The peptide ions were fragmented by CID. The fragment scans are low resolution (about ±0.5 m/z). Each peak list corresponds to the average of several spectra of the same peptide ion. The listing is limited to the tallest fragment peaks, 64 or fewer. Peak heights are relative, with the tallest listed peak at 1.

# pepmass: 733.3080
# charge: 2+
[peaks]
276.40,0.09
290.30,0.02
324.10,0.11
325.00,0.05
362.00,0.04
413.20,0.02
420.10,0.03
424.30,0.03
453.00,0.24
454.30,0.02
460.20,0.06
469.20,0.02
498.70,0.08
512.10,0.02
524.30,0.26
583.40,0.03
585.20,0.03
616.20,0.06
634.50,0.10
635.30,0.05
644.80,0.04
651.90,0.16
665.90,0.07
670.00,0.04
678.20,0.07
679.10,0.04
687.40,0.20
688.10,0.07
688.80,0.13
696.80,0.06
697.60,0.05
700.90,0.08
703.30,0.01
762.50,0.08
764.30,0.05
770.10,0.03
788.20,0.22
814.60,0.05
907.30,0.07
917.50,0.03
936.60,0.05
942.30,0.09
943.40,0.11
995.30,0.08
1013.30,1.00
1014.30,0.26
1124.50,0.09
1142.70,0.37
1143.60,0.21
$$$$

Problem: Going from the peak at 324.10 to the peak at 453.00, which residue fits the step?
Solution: The match is glutamate (E): gap 128.90, residue mass 129.04.

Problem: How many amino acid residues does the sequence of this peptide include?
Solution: 11 amino acid residues.

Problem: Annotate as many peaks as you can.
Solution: 276.40 = y2, 324.10 = b2, 453.00 = b3, 524.30 = y4, 651.90 = y10^2, 678.20 = b5, 687.40 = y5, 788.20 = y6, 942.30 = b7, 995.30 = y8-H2O, 1013.30 = y8, 1014.30 = y8 isotope, 1124.50 = y9-H2O, 1142.70 = y9, 1143.60 = y9 isotope

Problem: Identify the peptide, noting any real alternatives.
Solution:
#1 YC(+57.02)EPQTYTM(+15.99)TR, confident, 99%

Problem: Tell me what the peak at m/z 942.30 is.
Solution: The peak at m/z 942.30 is b7: the first 7 residues (YCEPQTY), charge 1+.

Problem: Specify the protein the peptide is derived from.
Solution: Proteasome component ecm29 (ecm29, Q9P7H8), residues 875 to 885.